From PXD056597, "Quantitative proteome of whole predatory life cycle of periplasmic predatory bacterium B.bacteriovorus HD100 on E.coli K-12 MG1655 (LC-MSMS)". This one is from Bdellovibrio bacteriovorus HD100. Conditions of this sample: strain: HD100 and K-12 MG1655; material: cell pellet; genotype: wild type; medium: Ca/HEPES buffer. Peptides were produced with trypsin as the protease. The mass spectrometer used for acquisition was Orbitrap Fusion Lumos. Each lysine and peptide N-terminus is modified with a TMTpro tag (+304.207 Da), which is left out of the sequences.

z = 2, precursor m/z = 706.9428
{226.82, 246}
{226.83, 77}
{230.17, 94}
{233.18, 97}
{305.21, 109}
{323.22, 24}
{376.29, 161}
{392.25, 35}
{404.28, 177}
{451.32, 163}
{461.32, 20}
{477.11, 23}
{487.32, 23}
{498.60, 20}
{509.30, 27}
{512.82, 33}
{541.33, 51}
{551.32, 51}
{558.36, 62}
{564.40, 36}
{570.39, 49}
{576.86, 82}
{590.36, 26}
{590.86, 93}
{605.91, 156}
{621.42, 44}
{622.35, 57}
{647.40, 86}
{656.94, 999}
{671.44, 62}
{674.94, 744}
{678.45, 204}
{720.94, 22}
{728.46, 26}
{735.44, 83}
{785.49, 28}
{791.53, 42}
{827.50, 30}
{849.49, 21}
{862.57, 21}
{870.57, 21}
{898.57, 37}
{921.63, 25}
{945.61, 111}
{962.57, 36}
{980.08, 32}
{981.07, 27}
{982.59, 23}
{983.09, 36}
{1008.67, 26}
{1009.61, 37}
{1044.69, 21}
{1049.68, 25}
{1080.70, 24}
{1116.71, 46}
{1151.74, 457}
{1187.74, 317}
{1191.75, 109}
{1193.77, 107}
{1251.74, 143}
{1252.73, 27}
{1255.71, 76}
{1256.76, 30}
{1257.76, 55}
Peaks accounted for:
y1 451.32
y2 564.40
y3 621.42
y4 678.45
y5 791.53
y6 862.57
y7 1009.61
b1 404.28
b2 551.32
b3 622.35
b4 735.44
b6 849.49
b7 962.57
y7-CH4SO 945.61
b2-CH4SO 487.32
b3-CH4SO 558.36
b4-CH4SO 671.44
b5-CH4SO 728.46
b6-CH4SO 785.49
b7-CH4SO 898.57
a1 376.29
parent-CH4SO²⁺ 674.94
cleaved tag 305.21
Putative peptide: VM[Oxidation]AIGGLK (99%)
PTMs: oxidation on M2
Calculated mass: 1411.8718 Da
Precursor error: -0.5 ppm
Intensity explained: 37%
Bond coverage: 7 of 7
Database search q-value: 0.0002
Protein: Lon protease (lon, Q6MH16)
Species: Bdellovibrio bacteriovorus